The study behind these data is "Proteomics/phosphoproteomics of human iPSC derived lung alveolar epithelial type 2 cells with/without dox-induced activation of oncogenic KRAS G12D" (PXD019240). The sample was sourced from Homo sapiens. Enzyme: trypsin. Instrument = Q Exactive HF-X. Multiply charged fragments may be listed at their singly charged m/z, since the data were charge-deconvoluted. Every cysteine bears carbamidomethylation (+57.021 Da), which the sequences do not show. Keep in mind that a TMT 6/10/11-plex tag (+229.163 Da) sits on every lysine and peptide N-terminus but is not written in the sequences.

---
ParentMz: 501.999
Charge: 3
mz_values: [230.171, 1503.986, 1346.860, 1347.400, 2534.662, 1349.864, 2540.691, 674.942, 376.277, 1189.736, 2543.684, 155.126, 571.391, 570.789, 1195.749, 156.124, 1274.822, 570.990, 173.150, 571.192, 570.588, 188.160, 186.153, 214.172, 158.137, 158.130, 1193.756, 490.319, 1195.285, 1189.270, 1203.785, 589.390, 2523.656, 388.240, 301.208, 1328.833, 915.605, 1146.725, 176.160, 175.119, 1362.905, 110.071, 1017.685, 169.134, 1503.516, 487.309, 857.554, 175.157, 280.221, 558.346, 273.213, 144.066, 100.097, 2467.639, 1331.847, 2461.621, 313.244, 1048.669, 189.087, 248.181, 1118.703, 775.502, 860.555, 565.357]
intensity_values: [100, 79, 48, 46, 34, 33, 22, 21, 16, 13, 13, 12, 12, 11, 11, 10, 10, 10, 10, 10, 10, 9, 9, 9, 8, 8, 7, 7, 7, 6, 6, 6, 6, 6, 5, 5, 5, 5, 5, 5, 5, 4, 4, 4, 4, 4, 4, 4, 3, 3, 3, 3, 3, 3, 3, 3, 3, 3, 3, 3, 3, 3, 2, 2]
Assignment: ASVAKVNK
P(correct): 90%
Runners-up: n/a
PTMs: only the fixed ones
Molecular formula: C59[13C]12H125N14[15N]3O17
Explained intensity: 33%
Backbone bonds with an ion: 7 of 7
Protein match: Zinc finger protein 638 (ZNF638, Q14966)
Species: Homo sapiens
Measured neutral mass: 1502.975 Da
Stretches of unproven order: none
Fragment matches: y1 +K at 376.277, y2 +N at 490.319, y3 +V at 589.390, y5 +AK at 1017.685, y7 +SV at 1203.785, b1 +A at 301.208, b2 +S at 388.240, b3 +V at 487.309, b4 +A at 558.346, b5 +K at 915.605, a1 at 273.213, precursor at 1503.986, whole tag at 230.171